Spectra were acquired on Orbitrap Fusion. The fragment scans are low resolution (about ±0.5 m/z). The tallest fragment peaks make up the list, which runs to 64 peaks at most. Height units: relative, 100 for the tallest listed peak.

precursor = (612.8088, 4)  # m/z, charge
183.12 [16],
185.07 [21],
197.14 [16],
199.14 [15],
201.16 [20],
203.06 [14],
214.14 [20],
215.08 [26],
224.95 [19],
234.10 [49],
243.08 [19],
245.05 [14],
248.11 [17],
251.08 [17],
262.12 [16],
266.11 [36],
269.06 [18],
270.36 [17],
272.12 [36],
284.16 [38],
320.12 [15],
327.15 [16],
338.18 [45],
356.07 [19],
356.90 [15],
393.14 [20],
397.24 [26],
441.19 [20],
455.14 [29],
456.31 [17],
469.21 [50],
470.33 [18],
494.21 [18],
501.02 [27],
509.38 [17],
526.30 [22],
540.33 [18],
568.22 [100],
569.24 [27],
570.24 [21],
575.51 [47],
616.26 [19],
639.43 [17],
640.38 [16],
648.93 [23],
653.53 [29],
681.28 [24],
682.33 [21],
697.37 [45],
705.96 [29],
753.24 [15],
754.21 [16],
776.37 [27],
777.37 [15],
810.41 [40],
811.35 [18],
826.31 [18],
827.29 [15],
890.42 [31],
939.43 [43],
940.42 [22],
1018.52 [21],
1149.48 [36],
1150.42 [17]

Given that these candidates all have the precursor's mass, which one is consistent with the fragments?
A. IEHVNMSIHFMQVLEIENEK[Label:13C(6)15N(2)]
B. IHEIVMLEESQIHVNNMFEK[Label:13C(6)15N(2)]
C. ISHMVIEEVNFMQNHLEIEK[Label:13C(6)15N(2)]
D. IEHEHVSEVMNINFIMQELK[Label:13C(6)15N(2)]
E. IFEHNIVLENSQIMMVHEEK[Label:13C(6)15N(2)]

Best fit: C
Tally of matched b and y ions: 7 for A, 5 for B, 21 for C, 5 for D and 5 for E.

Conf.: firm
Fragment assignments: 183.12 (b2-H2O) | 199.14 (y3²⁺) | 201.16 (b2) | 266.11 (y2-H2O) | 284.16 (y2) | 320.12 (b3-H2O or y5²⁺) | 338.18 (b3) | 397.24 (y3) | 441.19 (a4) | 469.21 (b4) | 526.30 (y4) | 568.22 (b5) | 569.24 (b5+i) | 575.51 (y9²⁺) | 639.43 (y5) | 648.93 (y10²⁺) | 681.28 (b6) | 705.96 (y11²⁺) | 776.37 (y6) | 777.37 (y6+i) | 810.41 (b7) | 811.35 (b7+i) | 890.42 (y7) | 939.43 (b8) | 940.42 (b8+i) | 1018.52 (y8) | 1149.48 (y9) | 1150.42 (y9+i)